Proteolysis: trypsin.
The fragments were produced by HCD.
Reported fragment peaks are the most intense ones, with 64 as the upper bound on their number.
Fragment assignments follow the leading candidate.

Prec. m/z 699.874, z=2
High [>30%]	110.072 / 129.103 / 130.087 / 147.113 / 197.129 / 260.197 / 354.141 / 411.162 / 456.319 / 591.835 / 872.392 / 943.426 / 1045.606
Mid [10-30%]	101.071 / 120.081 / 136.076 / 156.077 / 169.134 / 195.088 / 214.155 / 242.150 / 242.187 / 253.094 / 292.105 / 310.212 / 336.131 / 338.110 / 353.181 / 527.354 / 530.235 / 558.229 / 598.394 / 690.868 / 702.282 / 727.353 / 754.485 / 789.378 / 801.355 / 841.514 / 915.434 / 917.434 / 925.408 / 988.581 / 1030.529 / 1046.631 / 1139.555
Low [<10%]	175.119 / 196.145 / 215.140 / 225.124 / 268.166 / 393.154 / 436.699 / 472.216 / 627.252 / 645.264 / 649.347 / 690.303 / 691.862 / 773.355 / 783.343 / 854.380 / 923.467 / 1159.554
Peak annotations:
147.113 → y1
260.197 → y2
456.319 → y4
527.354 → y5
598.394 → y6
754.485 → y8
841.514 → y9
988.581 → y10
1045.606 → y11
591.835 → y12++
649.347 → y13++
354.141 → b3
411.162 → b4
558.229 → b5
645.264 → b6
702.282 → b7
801.355 → b8
872.392 → b9
436.699 → b9++
943.426 → b10
472.216 → b10++
1139.555 → b12
129.103 → y1-H2O
130.087 → y1-NH3
242.187 → y2-H2O
336.131 → b3-H2O
393.154 → b4-H2O
627.252 → b6-H2O
783.343 → b8-H2O
854.380 → b9-H2O
925.408 → b10-H2O
530.235 → a5
773.355 → a8
915.434 → a10
690.868 → precursor-H2O++
169.134 → int PV-CO
195.088 → int HG
197.129 → int PV
242.150 → int VAA
253.094 → int DH
268.166 → int APV
310.212 → int PVL
110.072 → imm(H)
120.081 → imm(F)
Hits:
#1 TDHGFSGVAAPVLK (99%)
Mods: none
Calculated monoisotopic mass: 1397.7303 Da
Explained intensity: 82%
Bonds covered: 12 of 13
Observed mass: 1397.733 Da
Order taken from the database: P11-V12